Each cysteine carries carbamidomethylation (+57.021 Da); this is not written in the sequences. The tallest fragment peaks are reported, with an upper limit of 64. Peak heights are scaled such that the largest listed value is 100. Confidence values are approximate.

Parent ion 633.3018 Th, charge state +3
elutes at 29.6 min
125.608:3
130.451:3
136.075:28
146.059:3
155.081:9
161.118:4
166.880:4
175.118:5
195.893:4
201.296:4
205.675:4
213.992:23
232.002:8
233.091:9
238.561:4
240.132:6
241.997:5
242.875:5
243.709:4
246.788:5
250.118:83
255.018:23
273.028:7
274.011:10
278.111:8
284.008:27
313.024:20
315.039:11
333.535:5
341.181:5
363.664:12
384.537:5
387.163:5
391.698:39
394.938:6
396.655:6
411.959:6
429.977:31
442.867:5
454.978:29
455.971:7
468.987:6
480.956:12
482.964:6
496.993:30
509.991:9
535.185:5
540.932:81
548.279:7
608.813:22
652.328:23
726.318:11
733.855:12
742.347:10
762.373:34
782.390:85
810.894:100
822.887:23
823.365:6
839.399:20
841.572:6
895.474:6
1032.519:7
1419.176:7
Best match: NYPGYSPSHIPHASQSR 0.99
Modifications: none; Monoisotopic mass: 1896.8867 Da; Bond coverage: 10 of 16; Protein match: A disintegrin and metalloproteinase with thrombospondin motifs 18 (ADAMTS18, Q8TE60); Residues: 223-239; Taxon: Homo sapiens; Measured neutral mass: 1896.884 Da; Stretches of unproven order: N1-Y2, P7-S8, P11-H12, A13-S16
Identified fragments: 810.894 [y15²⁺], 782.390 [y7], 250.118 [a2], 540.932 [y15³⁺], 391.698 [y7²⁺], 762.373 [y14²⁺], 136.075 [imm(Y)], 652.328 [y12²⁺], 608.813 [y11²⁺], 733.855 [y13²⁺], 155.081 [internal-PG], 278.111 [b2], 548.279 [y5], 1032.519 [y9], 895.474 [y8], 175.118 [y1]

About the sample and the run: The biological source of the sample is Homo sapiens. For digestion, trypsin was used. These are HCD spectra.